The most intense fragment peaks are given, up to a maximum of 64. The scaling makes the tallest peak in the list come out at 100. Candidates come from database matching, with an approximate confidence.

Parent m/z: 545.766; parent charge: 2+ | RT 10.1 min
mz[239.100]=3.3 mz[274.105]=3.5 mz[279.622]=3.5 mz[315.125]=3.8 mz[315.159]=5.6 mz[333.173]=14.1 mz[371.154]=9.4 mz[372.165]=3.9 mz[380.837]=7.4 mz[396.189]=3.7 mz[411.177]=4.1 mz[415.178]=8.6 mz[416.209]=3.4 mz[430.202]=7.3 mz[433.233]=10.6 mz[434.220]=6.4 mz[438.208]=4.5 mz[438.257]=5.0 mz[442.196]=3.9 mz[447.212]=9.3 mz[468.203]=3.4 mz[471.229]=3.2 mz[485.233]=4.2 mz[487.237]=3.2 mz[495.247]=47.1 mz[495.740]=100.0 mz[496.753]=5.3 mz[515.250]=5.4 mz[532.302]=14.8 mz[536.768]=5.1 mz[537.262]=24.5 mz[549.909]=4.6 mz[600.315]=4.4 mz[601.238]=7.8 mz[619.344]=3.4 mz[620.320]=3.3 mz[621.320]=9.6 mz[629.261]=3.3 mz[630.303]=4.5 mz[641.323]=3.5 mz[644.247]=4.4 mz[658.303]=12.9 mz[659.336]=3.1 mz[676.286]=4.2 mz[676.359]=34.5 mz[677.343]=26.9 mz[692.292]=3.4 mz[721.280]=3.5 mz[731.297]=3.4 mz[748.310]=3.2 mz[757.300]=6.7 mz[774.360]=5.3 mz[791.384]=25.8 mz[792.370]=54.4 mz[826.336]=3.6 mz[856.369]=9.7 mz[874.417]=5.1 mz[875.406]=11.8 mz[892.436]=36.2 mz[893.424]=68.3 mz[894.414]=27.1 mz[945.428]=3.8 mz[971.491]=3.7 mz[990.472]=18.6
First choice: TPTDGSVTNAK
Confidence in the match: fairly high
Mods: none; Chemical formula: C44H75N13O19; Theoretical neutral mass: 1089.5302 Da; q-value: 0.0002
Ions assigned: 495.247 y10^2+, 892.436 y9, 676.359 y7, 791.384 y8, 537.262 prec-17^2+, 532.302 y5, 658.303 b7, 875.406 y9-17, 433.233 y4, 856.369 b9-17, 371.154 int. PTDG, 415.178 b4, 315.159 y3-17, 774.360 y8-17, 536.768 prec-18^2+, 874.417 y9-18, 438.208 y9-17^2+, 630.303 a7, 396.189 y8^2+, 971.491 y10-18, 619.344 y6, 416.209 y4-17, 659.336 y7-17

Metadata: Sample organism: Mycobacterium phage Bxb1. Conditions of this sample: material: purified phage particles; extract: SDS lysate, S-trap tryptic digest. The proteins underwent trypsin digestion. Source instrument: timsTOF Pro 2.